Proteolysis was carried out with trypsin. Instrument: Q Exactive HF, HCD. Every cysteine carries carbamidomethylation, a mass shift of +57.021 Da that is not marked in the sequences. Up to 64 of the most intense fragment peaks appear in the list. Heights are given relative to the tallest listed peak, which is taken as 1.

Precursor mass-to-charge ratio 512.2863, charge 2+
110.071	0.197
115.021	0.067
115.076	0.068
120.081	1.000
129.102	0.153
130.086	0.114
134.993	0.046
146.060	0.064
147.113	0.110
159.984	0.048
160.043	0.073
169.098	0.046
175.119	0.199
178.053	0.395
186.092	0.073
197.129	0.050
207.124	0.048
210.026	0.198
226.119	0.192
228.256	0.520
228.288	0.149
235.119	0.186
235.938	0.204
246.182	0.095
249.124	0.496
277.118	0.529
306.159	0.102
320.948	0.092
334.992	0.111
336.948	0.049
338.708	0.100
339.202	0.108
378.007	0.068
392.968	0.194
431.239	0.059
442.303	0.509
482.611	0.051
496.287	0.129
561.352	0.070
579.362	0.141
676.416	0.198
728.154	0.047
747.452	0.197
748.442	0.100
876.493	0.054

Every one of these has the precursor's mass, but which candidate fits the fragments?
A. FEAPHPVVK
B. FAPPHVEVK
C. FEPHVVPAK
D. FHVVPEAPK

Answer: A

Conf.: very strong
Assigned peaks: {"immonium H": 110.071, "immonium F": 120.081, "y1-H2O": 129.102, "y1-NH3": 130.086, "y1": 147.113, "internal-AP": 169.098, "internal-PV": 197.129, "internal-PH-CO": 207.124, "internal-PH": 235.119, "y2": 246.182, "a2": 249.124, "b2": 277.118, "internal-APH": 306.159, "y6++": 338.708, "internal-PHPV": 431.239, "y4": 442.303, "y5": 579.362, "y6": 676.416, "y7": 747.452, "y8": 876.493}